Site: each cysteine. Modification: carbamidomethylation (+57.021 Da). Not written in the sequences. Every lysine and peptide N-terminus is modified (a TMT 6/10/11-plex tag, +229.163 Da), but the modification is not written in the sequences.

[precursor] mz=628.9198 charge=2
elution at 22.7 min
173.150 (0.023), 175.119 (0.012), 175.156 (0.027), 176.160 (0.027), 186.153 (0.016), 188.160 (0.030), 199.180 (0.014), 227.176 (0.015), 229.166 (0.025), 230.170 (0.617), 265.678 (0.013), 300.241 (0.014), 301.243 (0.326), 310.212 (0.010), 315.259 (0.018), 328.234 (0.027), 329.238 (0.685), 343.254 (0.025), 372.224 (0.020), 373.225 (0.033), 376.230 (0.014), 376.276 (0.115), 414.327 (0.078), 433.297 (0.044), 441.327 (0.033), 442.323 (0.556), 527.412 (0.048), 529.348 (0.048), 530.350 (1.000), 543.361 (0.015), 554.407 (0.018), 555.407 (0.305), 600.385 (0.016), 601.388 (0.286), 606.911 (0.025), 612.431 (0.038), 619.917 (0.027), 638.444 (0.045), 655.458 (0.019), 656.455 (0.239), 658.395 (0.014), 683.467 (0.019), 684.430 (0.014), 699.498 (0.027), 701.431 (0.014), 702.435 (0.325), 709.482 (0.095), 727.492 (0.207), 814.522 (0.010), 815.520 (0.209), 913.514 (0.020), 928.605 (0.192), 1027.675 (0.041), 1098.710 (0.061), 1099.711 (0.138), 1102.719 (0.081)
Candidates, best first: {"VIITAPGK": "possible, 50%", "VLITAPGK": "possible, 50%"}
Precursor neutral mass: 1255.825 Da
Peak annotations (first sequence):
376.28,y1
433.30,y2
530.35,y3
601.39,y4
702.44,y5
815.52,y6
928.61,y7
329.24,b1
442.32,b2
555.41,b3
656.46,b4
727.49,b5
684.43,y5-H2O
638.44,b4-H2O
709.48,b5-H2O
301.24,a1
414.33,a2
527.41,a3
699.50,a5
619.92,p-H2O 2+
199.18,int II-CO
227.18,int II
230.17,tag ion

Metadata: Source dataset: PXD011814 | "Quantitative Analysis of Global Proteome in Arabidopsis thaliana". The sample was taken from Arabidopsis thaliana. Experimental condition: material: seedling. The digesting enzyme was trypsin. Fragment spectra were generated by HCD and measured on Q Exactive.